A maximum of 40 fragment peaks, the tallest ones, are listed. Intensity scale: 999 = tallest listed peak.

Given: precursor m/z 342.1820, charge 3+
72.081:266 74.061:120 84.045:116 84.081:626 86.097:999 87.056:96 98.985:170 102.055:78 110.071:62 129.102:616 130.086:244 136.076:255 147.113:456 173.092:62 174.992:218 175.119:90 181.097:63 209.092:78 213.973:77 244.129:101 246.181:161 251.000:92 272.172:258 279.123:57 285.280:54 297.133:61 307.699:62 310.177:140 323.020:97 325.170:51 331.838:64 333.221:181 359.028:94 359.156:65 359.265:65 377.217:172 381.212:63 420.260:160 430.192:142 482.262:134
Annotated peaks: 74.061 -> y(1)²⁺; 84.081 -> imm. K-NH3; 86.097 -> imm. L/I; 129.102 -> y(1)-H2O; 130.086 -> y(1)-NH3; 136.076 -> imm. Y; 147.113 -> y(1); 244.129 -> b(2); 310.177 -> y(2); 359.156 -> b(3); 381.212 -> y(3); 430.192 -> b(4); 482.262 -> y(4)
Candidate: KDDAITAYK (99%)
Modifications: none; Molecular formula: C45H73N11O16; Calculated monoisotopic mass: 1023.5237 Da; Precursor mass error: +0.5 ppm; Source protein: Polymerase delta-interacting protein 3 (POLDIP3, Q9BY77); Residues: 324-332; Neutral mass: 1023.524 Da

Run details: The sample originates from Homo sapiens. Experimental condition: strain: Saos-2; material: cells; genotype: adenoviral overexpression of DNp73beta; extract: co-immunoprecipitate. Cleaved with trypsin. The instrument was Q Exactive HF, and the fragmentation method was HCD.